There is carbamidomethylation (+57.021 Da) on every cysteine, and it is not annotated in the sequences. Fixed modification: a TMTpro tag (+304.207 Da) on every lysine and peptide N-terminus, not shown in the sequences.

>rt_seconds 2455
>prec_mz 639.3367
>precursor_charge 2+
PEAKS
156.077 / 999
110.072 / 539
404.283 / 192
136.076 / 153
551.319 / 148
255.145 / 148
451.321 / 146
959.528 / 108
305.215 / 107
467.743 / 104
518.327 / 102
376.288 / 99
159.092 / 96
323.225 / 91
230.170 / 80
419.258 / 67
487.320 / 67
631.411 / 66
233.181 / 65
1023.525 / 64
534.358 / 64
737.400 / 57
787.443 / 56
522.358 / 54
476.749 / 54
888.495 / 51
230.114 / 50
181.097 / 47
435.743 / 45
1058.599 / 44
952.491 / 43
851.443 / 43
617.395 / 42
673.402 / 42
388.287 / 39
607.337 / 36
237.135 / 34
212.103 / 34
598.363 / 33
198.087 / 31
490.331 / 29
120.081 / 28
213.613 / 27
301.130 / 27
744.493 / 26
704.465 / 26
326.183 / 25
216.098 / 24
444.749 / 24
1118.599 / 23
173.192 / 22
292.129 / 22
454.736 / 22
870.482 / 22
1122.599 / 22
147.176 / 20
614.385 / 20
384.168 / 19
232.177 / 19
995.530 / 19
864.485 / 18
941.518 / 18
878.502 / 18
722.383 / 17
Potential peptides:
- VM[+15.9949]WNTAVH [near certain]
PTMs: oxidation on M2
Mass error: +2.3 ppm
Share of listed intensity explained: 64%
Bonds covered: 7 of 7
Protein match: Glutathione reductase, mitochondrial (GSR, P00390)
Observed mass: 1276.659 Da
Cleavage: one end was not made by the enzyme
Fragment assignments:
- 110.072: immonium H
- 156.077: y(1)
- 159.092: immonium W
- 198.087: int NT-H2O
- 216.098: int NT
- 237.135: y(2)-H2O
- 255.145: y(2)
- 301.130: int WN
- 305.215: intact tag
- 326.183: y(3)
- 376.288: a(1)
- 404.283: b(1)
- 487.320: b(2)-CH4SO
- 551.319: b(2)
- 607.337: prec-CH4SO++
- 673.402: b(3)-CH4SO
- 737.400: b(3)
- 787.443: b(4)-CH4SO
- 851.443: b(4)
- 888.495: b(5)-CH4SO
- 952.491: b(5)
- 959.528: b(6)-CH4SO
- 995.530: a(6)
- 1023.525: b(6)
- 1058.599: b(7)-CH4SO
- 1122.599: b(7)

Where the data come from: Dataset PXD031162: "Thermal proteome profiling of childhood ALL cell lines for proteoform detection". The sample analysed here came from Homo sapiens. Experimental condition: material: cells; health: childhood B cell precursor acute lymphoblastic leukemia; extract: soluble protein after heat treatment; fraction: 55. Digestion protease: trypsin. Mass spectrometer Q Exactive HF, fragmentation HCD.